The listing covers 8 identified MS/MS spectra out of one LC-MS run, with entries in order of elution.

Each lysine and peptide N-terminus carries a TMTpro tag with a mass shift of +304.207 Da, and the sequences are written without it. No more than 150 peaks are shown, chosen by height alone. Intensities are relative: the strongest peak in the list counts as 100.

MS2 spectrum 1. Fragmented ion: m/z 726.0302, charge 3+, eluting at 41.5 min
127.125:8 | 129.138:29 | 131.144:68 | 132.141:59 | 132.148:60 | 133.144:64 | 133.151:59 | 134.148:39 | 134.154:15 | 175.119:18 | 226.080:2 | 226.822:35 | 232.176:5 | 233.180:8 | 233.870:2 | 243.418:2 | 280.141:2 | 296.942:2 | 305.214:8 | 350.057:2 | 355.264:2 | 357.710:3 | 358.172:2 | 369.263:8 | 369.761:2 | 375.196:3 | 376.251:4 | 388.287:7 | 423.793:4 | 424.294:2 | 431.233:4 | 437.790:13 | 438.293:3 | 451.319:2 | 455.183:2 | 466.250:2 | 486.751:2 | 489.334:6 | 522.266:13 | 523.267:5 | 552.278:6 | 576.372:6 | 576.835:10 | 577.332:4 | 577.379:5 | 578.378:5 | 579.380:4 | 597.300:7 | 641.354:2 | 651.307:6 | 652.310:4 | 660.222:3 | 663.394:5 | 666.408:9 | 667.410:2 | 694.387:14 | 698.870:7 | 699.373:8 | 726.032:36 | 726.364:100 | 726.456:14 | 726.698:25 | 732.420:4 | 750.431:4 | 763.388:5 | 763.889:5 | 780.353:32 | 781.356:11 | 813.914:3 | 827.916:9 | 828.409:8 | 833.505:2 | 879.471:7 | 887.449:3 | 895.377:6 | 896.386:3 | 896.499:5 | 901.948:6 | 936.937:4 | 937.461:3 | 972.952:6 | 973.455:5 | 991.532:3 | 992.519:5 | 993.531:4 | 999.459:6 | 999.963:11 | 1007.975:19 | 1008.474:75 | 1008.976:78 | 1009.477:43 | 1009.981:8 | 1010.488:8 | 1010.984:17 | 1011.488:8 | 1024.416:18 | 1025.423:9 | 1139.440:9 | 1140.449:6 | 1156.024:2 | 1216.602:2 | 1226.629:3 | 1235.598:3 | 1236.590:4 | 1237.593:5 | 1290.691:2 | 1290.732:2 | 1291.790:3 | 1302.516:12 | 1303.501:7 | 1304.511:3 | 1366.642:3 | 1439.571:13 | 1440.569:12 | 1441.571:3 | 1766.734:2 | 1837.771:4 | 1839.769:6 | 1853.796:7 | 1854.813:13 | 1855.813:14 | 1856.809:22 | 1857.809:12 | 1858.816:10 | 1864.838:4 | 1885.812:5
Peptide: KHYDEDEEFAER (confidence 99%)
Share of listed intensity explained: 47%
Residues the ladder does not order: A10-E11
Interpreted peaks:
* 175.119 = y1
* 375.196 = y3
* 522.266 = y4
* 651.307 = y5
* 780.353 = y6
* 895.377 = y7
* 1024.416 = y8
* 1139.440 = y9
* 1302.516 = y10
* 1439.571 = y11
* 369.263 = b1 2+
* 437.790 = b2 2+
* 576.835 = b4 2+
* 641.354 = b5 2+
* 698.870 = b6 2+
* 763.388 = b7 2+
* 827.916 = b8 2+
* 358.172 = y3-NH3
* 726.032 = prec 3+
* 305.214 = cleaved tag
* 127.125 = tag reporter
* 129.138 = tag reporter
* 131.144 = tag reporter
* 132.141 = tag reporter
* 132.148 = tag reporter
* 133.144 = tag reporter
* 133.151 = tag reporter
* 134.148 = tag reporter
* 134.154 = tag reporter
* 369.761 = b1 2+ iso1
* 438.293 = b2 2+ iso1
* 523.267 = y4 iso1
* 577.332 = b4 2+ iso1
* 652.310 = y5 iso1
* 699.373 = b6 2+ iso1
* 763.889 = b7 2+ iso1
* 781.356 = y6 iso1
* 896.386 = y7 iso1
* 1025.423 = y8 iso1
* 1140.449 = y9 iso1
* 1440.569 = y11 iso1
* 1441.571 = y11 iso2

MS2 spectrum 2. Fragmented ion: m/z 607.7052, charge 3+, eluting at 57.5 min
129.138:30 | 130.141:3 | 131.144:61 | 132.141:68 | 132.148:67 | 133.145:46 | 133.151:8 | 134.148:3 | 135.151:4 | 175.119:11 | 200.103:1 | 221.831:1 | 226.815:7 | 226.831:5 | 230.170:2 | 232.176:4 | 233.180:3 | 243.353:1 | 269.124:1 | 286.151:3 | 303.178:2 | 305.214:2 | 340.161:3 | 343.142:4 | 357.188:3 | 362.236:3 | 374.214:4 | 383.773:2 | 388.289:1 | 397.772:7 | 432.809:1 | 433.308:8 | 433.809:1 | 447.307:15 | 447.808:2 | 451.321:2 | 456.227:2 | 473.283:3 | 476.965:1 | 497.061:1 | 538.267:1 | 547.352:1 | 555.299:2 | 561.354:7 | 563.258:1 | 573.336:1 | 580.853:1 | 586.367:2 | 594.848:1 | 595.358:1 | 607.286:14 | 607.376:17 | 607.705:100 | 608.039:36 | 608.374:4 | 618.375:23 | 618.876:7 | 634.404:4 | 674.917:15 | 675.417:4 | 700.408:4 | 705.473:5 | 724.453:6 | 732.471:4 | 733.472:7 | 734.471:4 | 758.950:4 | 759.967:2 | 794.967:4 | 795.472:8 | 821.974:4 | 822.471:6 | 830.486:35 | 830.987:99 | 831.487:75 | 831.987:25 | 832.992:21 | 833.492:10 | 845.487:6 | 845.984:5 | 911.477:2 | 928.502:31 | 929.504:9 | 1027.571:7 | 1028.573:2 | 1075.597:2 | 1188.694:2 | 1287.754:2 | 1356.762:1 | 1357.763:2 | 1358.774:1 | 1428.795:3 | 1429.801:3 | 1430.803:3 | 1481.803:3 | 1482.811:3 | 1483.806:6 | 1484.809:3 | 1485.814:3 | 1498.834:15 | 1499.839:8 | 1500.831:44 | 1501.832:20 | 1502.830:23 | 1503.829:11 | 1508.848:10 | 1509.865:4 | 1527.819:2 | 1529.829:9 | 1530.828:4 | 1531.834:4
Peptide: GKVPMNIVAQR (confidence 99%)
Share of listed intensity explained: 51%
Residues the ladder does not order: P4-M5
Interpreted peaks:
* 175.119 = y1
* 303.178 = y2
* 374.214 = y3
* 473.283 = y4
* 586.367 = y5
* 700.408 = y6
* 928.502 = y8
* 1027.571 = y9
* 362.236 = b1
* 397.772 = b2 2+
* 447.307 = b3 2+
* 561.354 = b5 2+
* 618.375 = b6 2+
* 674.917 = b7 2+
* 724.453 = b8 2+
* 759.967 = b9 2+
* 286.151 = y2-NH3
* 357.188 = y3-NH3
* 911.477 = y8-NH3
* 607.705 = prec 3+
* 343.142 = PMN internal
* 456.227 = PMNI internal
* 555.299 = PMNIV internal
* 305.214 = cleaved tag
* 129.138 = tag reporter
* 130.141 = tag reporter
* 131.144 = tag reporter
* 132.141 = tag reporter
* 132.148 = tag reporter
* 133.145 = tag reporter
* 133.151 = tag reporter
* 134.148 = tag reporter
* 135.151 = tag reporter
* 447.808 = b3 2+ iso1
* 608.039 = prec 3+ iso1
* 608.374 = prec 3+ iso2
* 618.876 = b6 2+ iso1
* 675.417 = b7 2+ iso1
* 929.504 = y8 iso1
* 1028.573 = y9 iso1

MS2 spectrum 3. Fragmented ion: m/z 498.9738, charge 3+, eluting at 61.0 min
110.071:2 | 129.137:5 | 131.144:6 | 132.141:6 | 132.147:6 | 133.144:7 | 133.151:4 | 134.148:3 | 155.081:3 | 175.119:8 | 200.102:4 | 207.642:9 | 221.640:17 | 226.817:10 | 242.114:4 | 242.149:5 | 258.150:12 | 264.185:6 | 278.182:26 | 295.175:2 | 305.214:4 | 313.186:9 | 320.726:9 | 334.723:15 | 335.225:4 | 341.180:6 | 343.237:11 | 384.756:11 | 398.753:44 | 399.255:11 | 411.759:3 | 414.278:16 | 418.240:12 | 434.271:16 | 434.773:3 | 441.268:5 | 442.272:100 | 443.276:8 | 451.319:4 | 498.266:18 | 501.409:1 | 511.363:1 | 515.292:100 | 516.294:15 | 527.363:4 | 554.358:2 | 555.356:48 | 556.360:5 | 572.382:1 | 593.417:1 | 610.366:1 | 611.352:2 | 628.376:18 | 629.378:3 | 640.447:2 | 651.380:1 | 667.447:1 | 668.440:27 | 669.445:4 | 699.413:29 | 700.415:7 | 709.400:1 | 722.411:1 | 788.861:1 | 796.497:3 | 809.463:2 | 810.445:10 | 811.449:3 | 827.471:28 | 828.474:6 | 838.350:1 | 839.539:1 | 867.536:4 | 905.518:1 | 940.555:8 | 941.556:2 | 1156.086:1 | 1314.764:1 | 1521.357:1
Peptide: HLLQALPGSVR (confidence 99%)
Share of listed intensity explained: 87%
Residues the ladder does not order: G8-V10
Interpreted peaks:
* 175.119 = y1
* 418.240 = y4
* 515.292 = y5
* 258.150 = y5 2+
* 628.376 = y6
* 699.413 = y7
* 827.471 = y8
* 940.555 = y9
* 442.272 = b1
* 221.640 = b1 2+
* 555.356 = b2
* 278.182 = b2 2+
* 668.440 = b3
* 334.723 = b3 2+
* 796.497 = b4
* 398.753 = b4 2+
* 867.536 = b5
* 434.271 = b5 2+
* 610.366 = y6-H2O
* 611.352 = y6-NH3
* 809.463 = y8-H2O
* 810.445 = y8-NH3
* 414.278 = a1
* 527.363 = a2
* 640.447 = a3
* 839.539 = a5
* 155.081 = PG internal
* 200.102 = QA internal
* 242.114 = PGS internal
* 242.149 = LQ internal
* 313.186 = LQA internal
* 341.180 = PGSV internal
* 110.071 = immonium H
* 305.214 = cleaved tag
* 129.137 = tag reporter
* 131.144 = tag reporter
* 132.141 = tag reporter
* 132.147 = tag reporter
* 133.144 = tag reporter
* 133.151 = tag reporter
* 134.148 = tag reporter
* 335.225 = b3 2+ iso1
* 399.255 = b4 2+ iso1
* 434.773 = b5 2+ iso1
* 443.276 = b1 iso1
* 516.294 = y5 iso1
* 556.360 = b2 iso1
* 629.378 = y6 iso1
* 669.445 = b3 iso1
* 700.415 = y7 iso1
* 811.449 = y8-NH3 iso1
* 828.474 = y8 iso1
* 941.556 = y9 iso1

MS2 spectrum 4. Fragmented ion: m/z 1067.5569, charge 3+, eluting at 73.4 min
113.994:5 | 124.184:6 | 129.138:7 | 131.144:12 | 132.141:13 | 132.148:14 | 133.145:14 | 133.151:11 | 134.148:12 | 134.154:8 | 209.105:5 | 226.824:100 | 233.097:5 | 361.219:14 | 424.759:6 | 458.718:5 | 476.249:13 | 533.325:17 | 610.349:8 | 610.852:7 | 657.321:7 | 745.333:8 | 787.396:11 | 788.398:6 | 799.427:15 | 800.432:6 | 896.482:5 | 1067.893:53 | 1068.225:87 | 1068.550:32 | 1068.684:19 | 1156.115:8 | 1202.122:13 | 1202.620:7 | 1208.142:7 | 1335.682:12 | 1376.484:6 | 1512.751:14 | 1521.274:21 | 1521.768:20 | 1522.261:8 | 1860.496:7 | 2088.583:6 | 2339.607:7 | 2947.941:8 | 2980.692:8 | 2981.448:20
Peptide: LDHEPSAEEIAEQLDKPVDDVSR (confidence 90%)
Share of listed intensity explained: 27%
Residues the ladder does not order: L1-D2, H3-E4, S6-D15, P17-D19, V21-R23
Interpreted peaks:
* 361.219 = y3
* 476.249 = y4
* 787.396 = y7
* 610.349 = y8 2+
* 533.325 = b2
* 799.427 = b4
* 896.482 = b5
* 129.138 = tag reporter
* 131.144 = tag reporter
* 132.141 = tag reporter
* 132.148 = tag reporter
* 133.145 = tag reporter
* 133.151 = tag reporter
* 134.148 = tag reporter
* 134.154 = tag reporter
* 610.852 = y8 2+ iso1
* 788.398 = y7 iso1
* 800.432 = b4 iso1

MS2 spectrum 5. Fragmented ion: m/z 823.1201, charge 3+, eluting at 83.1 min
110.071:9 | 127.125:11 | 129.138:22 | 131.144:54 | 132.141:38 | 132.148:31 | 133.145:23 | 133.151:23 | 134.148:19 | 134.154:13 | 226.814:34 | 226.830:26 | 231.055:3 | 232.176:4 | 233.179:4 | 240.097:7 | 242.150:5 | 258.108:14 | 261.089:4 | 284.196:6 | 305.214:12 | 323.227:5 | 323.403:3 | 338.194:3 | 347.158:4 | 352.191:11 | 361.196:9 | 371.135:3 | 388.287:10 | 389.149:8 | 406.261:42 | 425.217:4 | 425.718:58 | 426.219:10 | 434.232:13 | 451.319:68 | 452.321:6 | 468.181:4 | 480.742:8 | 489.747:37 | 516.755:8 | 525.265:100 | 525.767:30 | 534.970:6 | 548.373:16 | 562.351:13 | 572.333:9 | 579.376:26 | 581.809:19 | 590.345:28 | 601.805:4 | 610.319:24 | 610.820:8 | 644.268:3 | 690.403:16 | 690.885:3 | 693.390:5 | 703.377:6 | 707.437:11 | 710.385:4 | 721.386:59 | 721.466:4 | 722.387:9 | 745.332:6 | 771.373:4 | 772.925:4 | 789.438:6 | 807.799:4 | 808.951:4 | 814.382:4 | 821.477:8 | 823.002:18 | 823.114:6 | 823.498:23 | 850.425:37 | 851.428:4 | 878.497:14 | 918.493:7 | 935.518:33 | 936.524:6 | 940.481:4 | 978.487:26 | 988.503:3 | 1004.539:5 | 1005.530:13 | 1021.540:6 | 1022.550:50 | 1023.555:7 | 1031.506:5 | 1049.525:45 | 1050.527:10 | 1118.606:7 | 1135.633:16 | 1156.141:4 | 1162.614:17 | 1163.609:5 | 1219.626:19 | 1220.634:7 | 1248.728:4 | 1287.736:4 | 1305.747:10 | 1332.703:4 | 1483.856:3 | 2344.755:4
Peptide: TPSMEQAIGLLSGGNQQK (confidence 99%)
Share of listed intensity explained: 62%
Residues the ladder does not order: P2-S3
Interpreted peaks:
* 451.319 = y1
* 579.376 = y2
* 707.437 = y3
* 821.477 = y4
* 878.497 = y5
* 935.518 = y6
* 1022.550 = y7
* 1135.633 = y8
* 1248.728 = y9
* 1305.747 = y10
* 406.261 = b1
* 590.345 = b3
* 721.386 = b4
* 850.425 = b5
* 978.487 = b6
* 1049.525 = b7
* 1162.614 = b8
* 1219.626 = b9
* 1332.703 = b10
* 690.403 = y3-NH3
* 918.493 = y6-NH3
* 1004.539 = y7-H2O
* 1005.530 = y7-NH3
* 1118.606 = y8-NH3
* 1287.736 = y10-H2O
* 572.333 = b3-H2O
* 703.377 = b4-H2O
* 1031.506 = b7-H2O
* 562.351 = a3
* 693.390 = a4
* 823.114 = prec 3+
* 240.097 = EQ-H2O internal
* 242.150 = AIG internal
* 258.108 = EQ internal
* 261.089 = ME internal
* 284.196 = IGL internal
* 371.135 = MEQ-H2O internal
* 389.149 = MEQ internal
* 644.268 = PSMEQA internal
* 305.214 = cleaved tag
* 127.125 = tag reporter
* 129.138 = tag reporter
* 131.144 = tag reporter
* 132.141 = tag reporter
* 132.148 = tag reporter
* 133.145 = tag reporter
* 133.151 = tag reporter
* 134.148 = tag reporter
* 134.154 = tag reporter
* 452.321 = y1 iso1
* 722.387 = b4 iso1
* 851.428 = b5 iso1
* 936.524 = y6 iso1
* 1023.555 = y7 iso1
* 1050.527 = b7 iso1
* 1163.609 = b8 iso1
* 1220.634 = b9 iso1

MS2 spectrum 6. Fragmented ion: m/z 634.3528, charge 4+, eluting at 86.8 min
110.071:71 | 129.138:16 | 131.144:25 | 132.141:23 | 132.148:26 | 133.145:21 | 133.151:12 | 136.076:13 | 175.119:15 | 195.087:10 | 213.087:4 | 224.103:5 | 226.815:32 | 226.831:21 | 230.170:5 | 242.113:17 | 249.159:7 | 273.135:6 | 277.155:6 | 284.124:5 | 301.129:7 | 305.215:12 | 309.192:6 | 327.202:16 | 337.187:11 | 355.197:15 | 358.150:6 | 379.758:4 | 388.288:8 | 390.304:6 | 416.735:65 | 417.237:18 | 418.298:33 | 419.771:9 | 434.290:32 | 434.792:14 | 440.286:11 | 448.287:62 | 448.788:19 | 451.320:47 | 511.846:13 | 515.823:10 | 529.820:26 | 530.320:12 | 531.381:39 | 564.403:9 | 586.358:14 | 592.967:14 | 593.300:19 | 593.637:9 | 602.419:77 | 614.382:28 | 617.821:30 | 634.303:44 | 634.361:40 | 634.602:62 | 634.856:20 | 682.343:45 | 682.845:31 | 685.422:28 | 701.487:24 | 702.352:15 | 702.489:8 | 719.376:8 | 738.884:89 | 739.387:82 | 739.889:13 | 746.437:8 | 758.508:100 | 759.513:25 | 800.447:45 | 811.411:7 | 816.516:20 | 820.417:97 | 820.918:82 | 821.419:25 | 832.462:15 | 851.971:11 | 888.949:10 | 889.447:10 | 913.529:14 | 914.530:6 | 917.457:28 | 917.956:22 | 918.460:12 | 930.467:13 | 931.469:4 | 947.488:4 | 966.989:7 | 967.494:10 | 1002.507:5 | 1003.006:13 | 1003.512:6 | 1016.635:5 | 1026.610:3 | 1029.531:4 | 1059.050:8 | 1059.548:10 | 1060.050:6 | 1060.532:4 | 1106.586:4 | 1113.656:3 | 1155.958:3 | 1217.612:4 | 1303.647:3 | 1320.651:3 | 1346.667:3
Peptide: LLAVGHYLESTVDIAESTRR (confidence 99%)
Share of listed intensity explained: 70%
Residues the ladder does not order: S10-V12, A15-R19
Interpreted peaks:
* 175.119 = y1
* 719.376 = y6
* 832.462 = y7
* 416.735 = y7 2+
* 947.488 = y8
* 617.821 = y11 2+
* 682.343 = y12 2+
* 738.884 = y13 2+
* 820.417 = y14 2+
* 888.949 = y15 2+
* 592.967 = y15 3+
* 917.457 = y16 2+
* 966.989 = y17 2+
* 1002.507 = y18 2+
* 1059.050 = y19 2+
* 418.298 = b1
* 531.381 = b2
* 602.419 = b3
* 701.487 = b4
* 758.508 = b5
* 448.287 = b6 2+
* 529.820 = b7 2+
* 586.358 = b8 2+
* 851.971 = b13 2+
* 702.352 = y6-NH3
* 930.467 = y8-NH3
* 1029.531 = y9-NH3
* 1217.612 = y11-NH3
* 811.411 = y14-H2O 2+
* 390.304 = a1
* 195.087 = GH internal
* 249.159 = YL-CO internal
* 273.135 = HY-CO internal
* 277.155 = YL internal
* 301.129 = HY internal
* 358.150 = GHY internal
* 110.071 = immonium H
* 136.076 = immonium Y
* 305.215 = cleaved tag
* 129.138 = tag reporter
* 131.144 = tag reporter
* 132.141 = tag reporter
* 132.148 = tag reporter
* 133.145 = tag reporter
* 133.151 = tag reporter
* 417.237 = y7 2+ iso1
* 448.788 = b6 2+ iso1
* 530.320 = b7 2+ iso1
* 593.300 = y15 3+ iso1
* 593.637 = y15 3+ iso2
* 682.845 = y12 2+ iso1
* 702.489 = b4 iso1
* 739.387 = y13 2+ iso1
* 739.889 = y13 2+ iso2
* 759.513 = b5 iso1
* 820.918 = y14 2+ iso1
* 821.419 = y14 2+ iso2
* 889.447 = y15 2+ iso1
* 917.956 = y16 2+ iso1
* 918.460 = y16 2+ iso2
* 931.469 = y8-NH3 iso1
* 967.494 = y17 2+ iso1
* 1059.548 = y19 2+ iso1
* 1060.050 = y19 2+ iso2

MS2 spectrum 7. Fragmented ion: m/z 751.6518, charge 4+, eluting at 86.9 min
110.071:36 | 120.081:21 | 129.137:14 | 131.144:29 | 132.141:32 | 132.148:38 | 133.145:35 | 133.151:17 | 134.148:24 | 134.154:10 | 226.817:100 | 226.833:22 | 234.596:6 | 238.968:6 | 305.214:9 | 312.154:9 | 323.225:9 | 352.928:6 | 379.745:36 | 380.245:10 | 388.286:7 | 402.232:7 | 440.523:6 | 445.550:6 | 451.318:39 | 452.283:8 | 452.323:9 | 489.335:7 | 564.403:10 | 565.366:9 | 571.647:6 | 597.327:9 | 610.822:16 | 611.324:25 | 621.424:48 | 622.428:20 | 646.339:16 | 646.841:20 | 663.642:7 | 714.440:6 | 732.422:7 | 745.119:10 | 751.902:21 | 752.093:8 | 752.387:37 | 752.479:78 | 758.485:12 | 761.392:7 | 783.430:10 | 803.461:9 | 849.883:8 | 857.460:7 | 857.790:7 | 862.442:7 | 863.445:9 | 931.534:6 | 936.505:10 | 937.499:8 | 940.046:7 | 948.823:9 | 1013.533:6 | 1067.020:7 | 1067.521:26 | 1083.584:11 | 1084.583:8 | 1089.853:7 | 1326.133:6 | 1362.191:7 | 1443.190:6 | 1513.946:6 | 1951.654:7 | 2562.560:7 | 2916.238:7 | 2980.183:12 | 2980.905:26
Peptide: FLEQGGFHAFTTTFEDLHGLK (confidence 99%)
Share of listed intensity explained: 50%
Residues the ladder does not order: E3-G6, T11-D16
Interpreted peaks:
* 451.318 = y1
* 564.403 = y2
* 621.424 = y3
* 758.485 = y4
* 379.745 = y4 2+
* 783.430 = y11 2+
* 571.647 = y12 3+
* 452.283 = b1
* 565.366 = b2
* 936.505 = b6
* 1083.584 = b7
* 610.822 = b8 2+
* 646.339 = b9 2+
* 1067.020 = b16 2+
* 761.392 = b11-H2O 2+
* 862.442 = b13-H2O 2+
* 110.071 = immonium H
* 120.081 = immonium F
* 305.214 = cleaved tag
* 129.137 = tag reporter
* 131.144 = tag reporter
* 132.141 = tag reporter
* 132.148 = tag reporter
* 133.145 = tag reporter
* 133.151 = tag reporter
* 134.148 = tag reporter
* 134.154 = tag reporter
* 380.245 = y4 2+ iso1
* 452.323 = y1 iso1
* 622.428 = y3 iso1
* 646.841 = b9 2+ iso1
* 1084.583 = b7 iso1

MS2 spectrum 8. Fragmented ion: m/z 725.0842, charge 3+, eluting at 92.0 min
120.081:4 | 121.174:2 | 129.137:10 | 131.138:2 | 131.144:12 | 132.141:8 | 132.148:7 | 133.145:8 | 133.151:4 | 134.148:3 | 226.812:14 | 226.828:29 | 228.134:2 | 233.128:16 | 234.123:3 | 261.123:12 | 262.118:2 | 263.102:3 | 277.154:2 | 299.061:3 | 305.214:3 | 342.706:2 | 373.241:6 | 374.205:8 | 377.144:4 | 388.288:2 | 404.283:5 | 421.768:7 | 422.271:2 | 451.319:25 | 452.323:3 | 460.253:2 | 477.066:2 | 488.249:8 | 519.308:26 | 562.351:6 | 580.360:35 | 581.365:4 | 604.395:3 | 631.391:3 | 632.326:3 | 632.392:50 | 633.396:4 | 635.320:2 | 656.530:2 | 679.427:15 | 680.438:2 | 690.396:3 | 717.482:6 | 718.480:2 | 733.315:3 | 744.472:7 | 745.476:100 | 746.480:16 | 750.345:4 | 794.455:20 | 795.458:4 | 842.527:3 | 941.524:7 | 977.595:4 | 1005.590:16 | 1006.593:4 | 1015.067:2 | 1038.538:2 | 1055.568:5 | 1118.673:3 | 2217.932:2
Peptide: VDLLPYLNFDVEK (confidence 99%)
Share of listed intensity explained: 84%
Residues the ladder does not order: none
Interpreted peaks:
* 451.319 = y1
* 580.360 = y2
* 679.427 = y3
* 794.455 = y4
* 941.524 = y5
* 1055.568 = y6
* 404.283 = b1
* 519.308 = b2
* 632.392 = b3
* 745.476 = b4
* 842.527 = b5
* 1005.590 = b6
* 1118.673 = b7
* 562.351 = y2-H2O
* 1038.538 = y6-NH3
* 604.395 = a3
* 717.482 = a4
* 977.595 = a6
* 228.134 = LN internal
* 233.128 = PY-CO internal
* 234.123 = NF-CO internal
* 261.123 = PY internal
* 262.118 = NF internal
* 263.102 = FD internal
* 277.154 = YL internal
* 374.205 = LPY internal
* 377.144 = NFD internal
* 488.249 = PYLN internal
* 635.320 = PYLNF internal
* 750.345 = PYLNFD internal
* 120.081 = immonium F
* 305.214 = cleaved tag
* 129.137 = tag reporter
* 131.138 = tag reporter
* 131.144 = tag reporter
* 132.141 = tag reporter
* 132.148 = tag reporter
* 133.145 = tag reporter
* 133.151 = tag reporter
* 134.148 = tag reporter
* 452.323 = y1 iso1
* 581.365 = y2 iso1
* 633.396 = b3 iso1
* 718.480 = a4 iso1
* 746.480 = b4 iso1
* 795.458 = y4 iso1
* 1006.593 = b6 iso1

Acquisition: Digestion of the proteins employed trypsin. The instrument was Orbitrap Fusion Lumos.